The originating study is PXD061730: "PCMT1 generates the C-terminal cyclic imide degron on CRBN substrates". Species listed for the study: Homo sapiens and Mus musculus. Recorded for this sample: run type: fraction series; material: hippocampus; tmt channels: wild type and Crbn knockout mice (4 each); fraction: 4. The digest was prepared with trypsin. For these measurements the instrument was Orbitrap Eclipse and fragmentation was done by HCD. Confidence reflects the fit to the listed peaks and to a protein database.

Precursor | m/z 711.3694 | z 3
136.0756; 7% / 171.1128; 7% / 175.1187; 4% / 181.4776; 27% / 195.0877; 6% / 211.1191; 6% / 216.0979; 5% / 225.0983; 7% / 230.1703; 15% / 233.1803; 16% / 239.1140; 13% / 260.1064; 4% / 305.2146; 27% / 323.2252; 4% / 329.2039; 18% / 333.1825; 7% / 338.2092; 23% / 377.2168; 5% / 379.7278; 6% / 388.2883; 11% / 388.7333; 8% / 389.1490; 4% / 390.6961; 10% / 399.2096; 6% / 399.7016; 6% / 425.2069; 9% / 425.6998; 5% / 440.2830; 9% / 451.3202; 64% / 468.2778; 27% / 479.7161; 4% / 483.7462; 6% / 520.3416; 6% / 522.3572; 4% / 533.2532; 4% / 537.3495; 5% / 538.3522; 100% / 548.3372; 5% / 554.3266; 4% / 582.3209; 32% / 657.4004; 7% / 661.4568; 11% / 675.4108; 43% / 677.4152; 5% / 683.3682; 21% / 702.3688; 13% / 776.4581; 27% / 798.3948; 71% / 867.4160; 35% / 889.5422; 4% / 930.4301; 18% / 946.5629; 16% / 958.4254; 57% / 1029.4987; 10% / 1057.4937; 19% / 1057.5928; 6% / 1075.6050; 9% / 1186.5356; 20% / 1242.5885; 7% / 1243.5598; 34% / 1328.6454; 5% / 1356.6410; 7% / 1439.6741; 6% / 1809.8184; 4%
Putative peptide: [+304.2071]-YNTDC[+57.0215]VQ[+0.9840]GLTHSK[+304.2071] (prob. 0.99)
Modified residues: a TMTpro tag on the N-terminus, carbamidomethylation on C5, deamidation on Q7 and a TMTpro tag on K13 | Chemical formula: C79[13C]14H148N20[15N]4O30S | Calculated monoisotopic mass: 2131.0865 Da | Precursor error: -0.1 ppm | Intensity explained: 76% | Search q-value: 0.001 | Order not shown by the fragments: none
Assignments: 451.3202: y1 | 538.3522: y2 | 675.4108: y3 | 338.2092: y3^2 | 776.4581: y4 | 388.7333: y4^2 | 889.5422: y5 | 946.5629: y6 | 1075.6050: y7 | 468.2778: b1 | 582.3209: b2 | 683.3682: b3 | 798.3948: b4 | 958.4254: b5 | 1057.4937: b6 | 1186.5356: b7 | 1243.5598: b8 | 1356.6410: b9 | 520.3416: y2-18 | 657.4004: y3-18 | 329.2039: y3-18^2 | 379.7278: y4-18^2 | 1057.5928: y7-18 | 1439.6741: b10-18 | 440.2830: a1 | 554.3266: a2 | 930.4301: a5 | 1029.4987: a6 | 1328.6454: a9 | 171.1128: int(GL) | 211.1191: int(TH-28) | 216.0979: int(NT) | 225.0983: int(HS) | 239.1140: int(TH) | 260.1064: int(C[+57.0215]V) | 389.1490: int(C[+57.0215]VQ[+0.9840]) | 136.0756: immonium Y | 305.2146: intact tag